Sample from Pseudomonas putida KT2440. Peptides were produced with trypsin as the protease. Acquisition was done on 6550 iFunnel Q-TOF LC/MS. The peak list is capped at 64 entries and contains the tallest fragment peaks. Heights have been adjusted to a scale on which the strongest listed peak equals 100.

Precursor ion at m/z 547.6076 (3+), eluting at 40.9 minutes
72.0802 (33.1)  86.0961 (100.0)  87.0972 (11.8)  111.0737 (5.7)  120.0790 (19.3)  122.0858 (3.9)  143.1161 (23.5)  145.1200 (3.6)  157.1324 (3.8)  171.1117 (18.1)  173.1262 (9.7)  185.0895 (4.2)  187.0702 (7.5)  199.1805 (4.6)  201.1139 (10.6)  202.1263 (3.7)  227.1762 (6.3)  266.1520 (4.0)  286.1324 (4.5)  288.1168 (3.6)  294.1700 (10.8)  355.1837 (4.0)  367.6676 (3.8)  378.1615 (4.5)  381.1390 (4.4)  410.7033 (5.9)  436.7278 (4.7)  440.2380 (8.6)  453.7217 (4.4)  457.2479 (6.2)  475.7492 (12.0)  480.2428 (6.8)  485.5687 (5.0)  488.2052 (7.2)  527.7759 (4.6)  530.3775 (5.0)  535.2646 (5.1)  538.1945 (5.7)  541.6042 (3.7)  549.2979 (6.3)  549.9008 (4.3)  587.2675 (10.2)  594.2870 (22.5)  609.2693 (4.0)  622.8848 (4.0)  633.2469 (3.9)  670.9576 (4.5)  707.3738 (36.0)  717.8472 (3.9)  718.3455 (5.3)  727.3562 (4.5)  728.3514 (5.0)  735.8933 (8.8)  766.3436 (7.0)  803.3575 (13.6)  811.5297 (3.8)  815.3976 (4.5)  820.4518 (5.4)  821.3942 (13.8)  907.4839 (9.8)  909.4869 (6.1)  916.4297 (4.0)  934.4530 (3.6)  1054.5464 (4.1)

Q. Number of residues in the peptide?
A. Residue count: 15.

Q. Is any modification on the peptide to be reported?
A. No, none to report.

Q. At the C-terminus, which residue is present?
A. Lysine (K)

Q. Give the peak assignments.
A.
| m/z | ion |
|---|---|
| 72.0802 | immonium V |
| 86.0961 | immonium L/I |
| 120.0790 | immonium F |
| 143.1161 | a2 |
| 171.1117 | b2 |
| 187.0702 | internal EG |
| 199.1805 | internal IL-CO |
| 227.1762 | internal IL |
| 288.1168 | internal EGT |
| 378.1615 | internal TEF |
| 480.2428 | y4 |
| 527.7759 | y9²⁺ |
| 541.6042 | precursor-H2O³⁺ |
| 587.2675 | b6 |
| 594.2870 | y5 |
| 707.3738 | y6 |
| 727.3562 | y13-NH3²⁺ |
| 803.3575 | b8-H2O |
| 820.4518 | y7 |
| 907.4839 | y8 |
| 916.4297 | b9-H2O |
| 934.4530 | b9 |
| 1054.5464 | y9 |

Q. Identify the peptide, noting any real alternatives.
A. AVEGTEFSILNDAFK, 99%

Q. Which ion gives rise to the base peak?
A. For m/z 86.0961, the assignment is immonium L/I: the immonium ion of leucine or isoleucine.

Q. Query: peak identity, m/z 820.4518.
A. The peak at m/z 820.4518 comes from y7, that is, the last 7 residues (ILNDAFK), charge 1+.

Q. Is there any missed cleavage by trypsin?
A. There are none.

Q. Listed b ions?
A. b2, b6 and b9.